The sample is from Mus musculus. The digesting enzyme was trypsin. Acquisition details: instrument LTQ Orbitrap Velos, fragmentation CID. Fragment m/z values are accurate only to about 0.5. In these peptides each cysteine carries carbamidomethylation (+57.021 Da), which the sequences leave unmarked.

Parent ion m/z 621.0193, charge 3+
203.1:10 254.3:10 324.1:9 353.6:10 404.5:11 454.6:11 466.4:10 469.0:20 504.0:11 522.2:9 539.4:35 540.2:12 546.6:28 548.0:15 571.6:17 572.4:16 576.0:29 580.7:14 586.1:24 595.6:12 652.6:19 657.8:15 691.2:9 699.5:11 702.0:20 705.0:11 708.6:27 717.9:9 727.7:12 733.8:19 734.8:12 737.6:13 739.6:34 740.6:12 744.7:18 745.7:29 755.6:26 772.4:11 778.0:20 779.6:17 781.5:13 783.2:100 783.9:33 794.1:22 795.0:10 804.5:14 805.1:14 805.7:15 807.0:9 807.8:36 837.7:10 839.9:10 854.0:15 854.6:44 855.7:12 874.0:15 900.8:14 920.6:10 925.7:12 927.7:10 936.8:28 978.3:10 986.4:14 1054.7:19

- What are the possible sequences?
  {"AER[Label:13C(6)15N(4)]DILVEADSLWVVK[Label:13C(6)15N(2)]": "99%"}

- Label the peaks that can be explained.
    254.3 y2
  353.6 y3
  404.5 b7++
  469.0 b8++
  539.4 y4
  540.2 y4 iso1
  595.6 b5
  652.6 y5
  708.6 b6
  739.6 y6
  740.6 y6 iso1
  807.8 b7
  854.6 y7
  855.7 y7 iso1
  925.7 y8
  936.8 b8
  1054.7 y9

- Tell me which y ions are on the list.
  y2, y3, y4, y5, y6, y7, y8 and y9.

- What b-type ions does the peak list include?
  b5, b6, b7 and b8.

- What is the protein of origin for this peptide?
  Serine/threonine-protein kinase 38 (Stk38, Q91VJ4), residues 136 to 151.

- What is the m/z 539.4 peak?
  m/z 539.4 is assigned as y4, that is, the last 4 residues (WVVK), charge 1+.